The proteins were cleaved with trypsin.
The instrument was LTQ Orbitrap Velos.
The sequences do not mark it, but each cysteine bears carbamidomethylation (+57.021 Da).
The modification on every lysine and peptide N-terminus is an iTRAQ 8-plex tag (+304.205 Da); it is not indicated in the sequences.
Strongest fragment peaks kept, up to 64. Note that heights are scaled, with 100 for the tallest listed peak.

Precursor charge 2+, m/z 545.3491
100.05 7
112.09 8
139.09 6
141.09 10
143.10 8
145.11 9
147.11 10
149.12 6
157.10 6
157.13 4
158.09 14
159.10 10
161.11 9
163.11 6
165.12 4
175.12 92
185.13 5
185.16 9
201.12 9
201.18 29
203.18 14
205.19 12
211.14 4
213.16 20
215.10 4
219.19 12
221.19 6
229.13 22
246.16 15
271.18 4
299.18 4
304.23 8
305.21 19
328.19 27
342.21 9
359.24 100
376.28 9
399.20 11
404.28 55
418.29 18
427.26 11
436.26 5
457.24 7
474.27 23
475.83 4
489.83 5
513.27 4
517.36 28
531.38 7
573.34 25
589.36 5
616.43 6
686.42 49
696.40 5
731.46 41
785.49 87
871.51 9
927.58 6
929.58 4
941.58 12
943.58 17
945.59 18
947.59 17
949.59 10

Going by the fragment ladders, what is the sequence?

The precursor at m/z 545.3491, charge 2+, has a neutral mass of 1088.684 Da.

y ions, from the C-terminus, starting at water plus a proton (19.018):
y1 175.12: +156.10 = R
y2 246.16: +71.04 = A
y3 359.24: +113.08 = L/I
y4 474.27: +115.03 = D
y5 573.34: +99.07 = V
y6 686.42: +113.08 = L/I
End of the y ladder to MH+: 403.27 = V with the terminal +304.21

b-ion ladder, read starting at the N-terminus, from a single proton (1.007):
b1 404.28: +403.27 = V with the terminal +304.21
b2 517.36: +113.08 = L/I
b3 616.43: +99.07 = V
b4 731.46: +115.03 = D
From the last b ion to the whole peptide (MH+, less water): 340.22 = a gap, not read here

For the matched peptide, VLVDIAR, the calculated mass is 1088.686 Da. The mass differences alone cannot distinguish L from I.

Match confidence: 0.99
Matched peaks: 112.09 (imm R-NH3), 157.13 (int(IA-CO)), 158.09 (y1-NH3), 175.12 (y1), 185.13 (int(IA)), 185.16 (int(LV-CO)), 213.16 (int(LV)), 215.10 (int(VD)), 229.13 (y2-NH3), 246.16 (y2), 328.19 (int(LVD)), 342.21 (y3-NH3), 359.24 (y3), 376.28 (a1), 404.28 (b1), 457.24 (y4-NH3), 474.27 (y4), 517.36 (b2), 573.34 (y5), 616.43 (b3), 686.42 (y6), 731.46 (b4)